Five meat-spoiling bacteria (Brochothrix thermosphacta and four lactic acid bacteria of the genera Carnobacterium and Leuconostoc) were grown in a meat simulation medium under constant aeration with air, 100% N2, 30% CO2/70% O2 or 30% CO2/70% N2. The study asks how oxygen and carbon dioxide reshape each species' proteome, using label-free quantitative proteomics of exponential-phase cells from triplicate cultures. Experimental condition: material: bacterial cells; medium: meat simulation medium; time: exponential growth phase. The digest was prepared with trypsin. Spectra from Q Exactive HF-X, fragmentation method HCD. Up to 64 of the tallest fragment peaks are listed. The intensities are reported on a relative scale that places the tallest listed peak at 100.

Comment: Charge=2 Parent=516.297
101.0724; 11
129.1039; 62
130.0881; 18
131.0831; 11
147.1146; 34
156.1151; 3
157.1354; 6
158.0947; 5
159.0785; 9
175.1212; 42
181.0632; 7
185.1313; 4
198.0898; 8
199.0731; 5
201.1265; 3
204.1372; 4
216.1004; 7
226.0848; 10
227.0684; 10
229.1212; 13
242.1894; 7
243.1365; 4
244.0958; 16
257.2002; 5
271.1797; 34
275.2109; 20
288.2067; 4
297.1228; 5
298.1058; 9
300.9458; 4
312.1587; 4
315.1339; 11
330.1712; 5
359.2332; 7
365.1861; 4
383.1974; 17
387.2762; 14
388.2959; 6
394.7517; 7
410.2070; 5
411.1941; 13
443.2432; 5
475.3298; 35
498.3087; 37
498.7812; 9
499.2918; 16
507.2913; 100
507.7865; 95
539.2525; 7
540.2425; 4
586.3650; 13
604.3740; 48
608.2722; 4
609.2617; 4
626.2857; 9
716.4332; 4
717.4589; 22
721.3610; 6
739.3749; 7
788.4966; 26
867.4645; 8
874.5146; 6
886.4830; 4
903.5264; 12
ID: QDALESLKK
Certainty: 99%
Mods: none | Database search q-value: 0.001 | Protein's organism: Leuconostoc gelidum | Neutral mass: 1030.579 Da | Order taken from the database: none
Annotation: 101.0724 (a1+); 129.1039 (y1-H2O+); 130.0881 (y1-NH3+); 147.1146 (y1+); 157.1354 (internal AL-CO); 185.1313 (internal AL); 201.1265 (internal SL); 216.1004 (a2+); 226.0848 (b2-H2O+); 227.0684 (b2-NH3+); 242.1894 (internal LK); 243.1365 (internal LE); 244.0958 (b2+); 257.2002 (y2-H2O+); 275.2109 (y2+); 297.1228 (b3-H2O+); 298.1058 (b3-NH3+); 312.1587 (internal LES-H2O); 315.1339 (b3+); 330.1712 (internal LES); 359.2332 (y6++); 388.2959 (y3+); 394.7517 (y7++); 410.2070 (b4-H2O+); 411.1941 (b4-NH3+); 443.2432 (b8++); 475.3298 (y4+); 507.2913 (p-H2O++); 507.7865 (p-NH3++); 539.2525 (b5-H2O+); 586.3650 (y5-H2O+); 604.3740 (y5+); 626.2857 (b6-H2O+); 717.4589 (y6+); 739.3749 (b7-H2O+); 788.4966 (y7+); 867.4645 (b8-H2O+); 903.5264 (y8+)